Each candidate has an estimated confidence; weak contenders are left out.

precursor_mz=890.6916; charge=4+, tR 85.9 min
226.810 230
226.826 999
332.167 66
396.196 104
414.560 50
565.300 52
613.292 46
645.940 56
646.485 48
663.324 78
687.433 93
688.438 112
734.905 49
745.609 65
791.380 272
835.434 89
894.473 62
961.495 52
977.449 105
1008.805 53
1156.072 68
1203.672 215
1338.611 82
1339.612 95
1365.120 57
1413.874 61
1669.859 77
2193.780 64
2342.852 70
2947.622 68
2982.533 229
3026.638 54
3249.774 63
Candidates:
* (+304.21)-GDGEQVAGGETVANWDPHTMPVITEVSGFVR | 60%
* another sequence or form | 40%
Ion assignments: 565.300 (y5); 663.324 (b4); 791.380 (b5); 835.434 (y15(2+)); 894.473 (y8); 961.495 (b7); 1203.672 (y11); 1669.859 (y15)

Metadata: Digest: trypsin. The data come from Orbitrap Fusion Lumos.